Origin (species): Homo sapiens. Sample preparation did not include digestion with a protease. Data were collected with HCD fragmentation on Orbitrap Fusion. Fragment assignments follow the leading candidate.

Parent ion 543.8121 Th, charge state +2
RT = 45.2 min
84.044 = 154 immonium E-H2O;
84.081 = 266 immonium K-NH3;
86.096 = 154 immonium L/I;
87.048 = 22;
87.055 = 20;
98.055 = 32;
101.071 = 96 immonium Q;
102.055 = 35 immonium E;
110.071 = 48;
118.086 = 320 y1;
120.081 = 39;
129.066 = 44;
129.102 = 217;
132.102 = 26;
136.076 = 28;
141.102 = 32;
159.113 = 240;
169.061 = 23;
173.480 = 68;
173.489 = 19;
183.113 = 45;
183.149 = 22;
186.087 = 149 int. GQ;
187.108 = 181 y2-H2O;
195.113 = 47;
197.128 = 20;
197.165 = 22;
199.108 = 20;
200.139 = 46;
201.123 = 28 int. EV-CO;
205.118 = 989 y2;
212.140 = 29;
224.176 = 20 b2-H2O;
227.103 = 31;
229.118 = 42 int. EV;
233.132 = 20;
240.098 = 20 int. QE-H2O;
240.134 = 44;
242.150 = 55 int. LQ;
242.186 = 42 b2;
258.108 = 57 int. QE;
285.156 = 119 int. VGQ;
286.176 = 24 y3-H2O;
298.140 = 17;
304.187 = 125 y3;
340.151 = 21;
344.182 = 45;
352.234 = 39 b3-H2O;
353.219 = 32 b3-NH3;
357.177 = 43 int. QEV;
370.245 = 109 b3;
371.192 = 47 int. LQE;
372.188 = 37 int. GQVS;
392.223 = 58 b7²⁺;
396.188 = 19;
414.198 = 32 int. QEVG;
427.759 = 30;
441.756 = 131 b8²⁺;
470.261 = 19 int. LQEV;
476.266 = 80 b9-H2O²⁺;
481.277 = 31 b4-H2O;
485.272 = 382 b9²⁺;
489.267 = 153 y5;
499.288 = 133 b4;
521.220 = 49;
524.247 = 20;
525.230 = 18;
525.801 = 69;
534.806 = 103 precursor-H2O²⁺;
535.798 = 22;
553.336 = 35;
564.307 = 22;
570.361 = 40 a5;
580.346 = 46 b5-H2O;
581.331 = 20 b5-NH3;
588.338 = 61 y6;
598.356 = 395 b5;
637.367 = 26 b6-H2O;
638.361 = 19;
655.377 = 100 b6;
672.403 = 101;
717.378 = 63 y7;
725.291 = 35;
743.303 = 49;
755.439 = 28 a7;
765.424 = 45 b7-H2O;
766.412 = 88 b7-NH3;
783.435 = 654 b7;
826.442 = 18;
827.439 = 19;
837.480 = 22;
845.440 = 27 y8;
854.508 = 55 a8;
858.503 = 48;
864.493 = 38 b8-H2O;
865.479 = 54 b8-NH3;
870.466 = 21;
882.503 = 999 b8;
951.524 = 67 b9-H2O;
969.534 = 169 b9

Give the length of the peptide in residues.
Length: 10 residues.

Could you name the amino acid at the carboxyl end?
V = valine.

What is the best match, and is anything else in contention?
KLQEVGQVSV 99%